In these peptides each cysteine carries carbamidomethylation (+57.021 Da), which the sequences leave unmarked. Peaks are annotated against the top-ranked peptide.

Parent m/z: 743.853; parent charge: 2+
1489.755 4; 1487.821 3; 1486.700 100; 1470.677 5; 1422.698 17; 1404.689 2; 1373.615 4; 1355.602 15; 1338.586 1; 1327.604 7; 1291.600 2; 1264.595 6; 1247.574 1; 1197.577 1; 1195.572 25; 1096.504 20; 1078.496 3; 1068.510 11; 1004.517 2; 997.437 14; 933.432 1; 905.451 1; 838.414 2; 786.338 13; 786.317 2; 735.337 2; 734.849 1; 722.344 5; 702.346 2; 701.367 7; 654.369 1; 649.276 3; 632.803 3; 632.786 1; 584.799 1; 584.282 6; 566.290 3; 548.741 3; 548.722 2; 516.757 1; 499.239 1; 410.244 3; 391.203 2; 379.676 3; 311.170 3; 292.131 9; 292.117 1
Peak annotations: y2 = 292.13, PNV internal = 311.17, y3 = 391.20, b5 = 649.28, y6 = 701.37, b6-64 = 722.34, parent-18(2+) = 734.85, parent-17(2+) = 735.34, b6 = 786.34, y7 = 838.41, b8-64 = 933.43, b8 = 997.44, a9 = 1068.51, b9-18 = 1078.50, b9 = 1096.50, b10 = 1195.57, b11-64 = 1291.60, a11 = 1327.60, b11-17 = 1338.59, b11 = 1355.60, parent = 1486.70
Possible sequences:
1. MRVM(ox)DHPNVVCL | 85%
2. M(ox)RVMDHPNVVCL | 15%
Too few site-determining ions to place the modification firmly.
Mods: oxidation on M4 | Formula: C61H103N19O18S3 | Calculated monoisotopic mass: 1485.6891 Da | Matched intensity: 75% | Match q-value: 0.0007

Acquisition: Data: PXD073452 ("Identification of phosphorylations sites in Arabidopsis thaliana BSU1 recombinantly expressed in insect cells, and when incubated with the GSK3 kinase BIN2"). This sample is of Arabidopsis thaliana origin. Peptides were generated by digestion with chymotrypsin.